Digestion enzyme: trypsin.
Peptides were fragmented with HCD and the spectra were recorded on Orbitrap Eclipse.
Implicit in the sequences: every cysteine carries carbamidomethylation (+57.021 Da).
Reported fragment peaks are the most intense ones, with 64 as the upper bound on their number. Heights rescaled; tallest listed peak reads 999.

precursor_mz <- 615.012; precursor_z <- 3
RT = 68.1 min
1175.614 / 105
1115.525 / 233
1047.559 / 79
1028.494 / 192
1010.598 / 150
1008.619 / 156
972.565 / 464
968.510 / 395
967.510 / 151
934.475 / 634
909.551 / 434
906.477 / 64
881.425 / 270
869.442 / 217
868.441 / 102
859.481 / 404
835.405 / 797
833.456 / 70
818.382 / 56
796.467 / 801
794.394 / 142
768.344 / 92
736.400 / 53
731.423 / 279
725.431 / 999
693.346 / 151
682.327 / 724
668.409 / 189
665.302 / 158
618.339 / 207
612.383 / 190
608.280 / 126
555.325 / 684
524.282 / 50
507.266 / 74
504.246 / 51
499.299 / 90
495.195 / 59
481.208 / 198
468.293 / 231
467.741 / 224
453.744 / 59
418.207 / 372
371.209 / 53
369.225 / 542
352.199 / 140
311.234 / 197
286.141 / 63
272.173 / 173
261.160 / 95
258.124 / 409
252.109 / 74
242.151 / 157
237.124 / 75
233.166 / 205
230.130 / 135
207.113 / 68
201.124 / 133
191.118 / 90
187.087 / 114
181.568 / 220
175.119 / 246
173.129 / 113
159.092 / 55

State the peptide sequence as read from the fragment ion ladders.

Precursor m/z 615.012 at 3+ works out to 1842.014 Da neutral mass.

Series: y; read from: C-terminus; start: water plus a proton (19.018):
y1 175.119: +156.101 = R
y2 272.173: +97.054 = P
y3 369.225: +97.052 = P
y4 468.293: +99.068 = V
y5 555.325: +87.032 = S
y6 668.409: +113.084 = L/I
y7 725.431: +57.022 = G
y8 796.467: +71.036 = A
y9 909.551: +113.084 = L/I
y10 1008.619: +99.068 = V
Taking the last y ion from MH+ leaves 834.40 = an unassigned stretch

The b ladder begins at 1.007 (a proton) and is read from the N-terminus:
b2 252.109: +251.102 = maybe H + N; order not shown
b 495.195: +243.086 = maybe D + Q, or E + N, or G + W; order not shown
b 608.280: +113.085 = L/I
b 665.302: +57.022 = G
b 835.405: +170.103 = maybe A + V, or G + L/I; order not shown
b 934.475: +99.070 = V
b 1047.559: +113.084 = L/I
b 1175.614: +128.055 = maybe Q, or A + G; order not shown

Reading, N- to C-terminus: (251.102 Da)(243.086 Da)LG(170.103 Da)VLAGLSVPPR (unresolved stretches are given as masses). I and L are not distinguished.

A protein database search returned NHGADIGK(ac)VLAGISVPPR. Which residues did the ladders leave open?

NH accounts for the 251.102 gap (calc. 251.102).
GAD accounts for the 243.086 gap (calc. 243.086).
K(ac) accounts for the 170.103 gap (calc. 170.106).
The whole peptide comes to 1842.011 Da, against 1842.014 measured.

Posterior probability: 99%
Fragment ions: 173.129: internal IS-28, 175.119: y1, 201.124: internal IS, 242.151: internal LAG, 252.109: b2, 272.173: y2, 286.141: internal DIG, 352.199: y3-17, 369.225: y3, 418.207: b8^2+, 467.741: b9^2+, 468.293: y4, 495.195: b5, 524.282: b10^2+, 555.325: y5, 608.280: b6, 665.302: b7, 668.409: y6, 725.431: y7, 796.467: y8, 818.382: b8-17, 835.405: b8, 906.477: a9, 909.551: y9, 934.475: b9, 1008.619: y10, 1047.559: b10, 1175.614: b12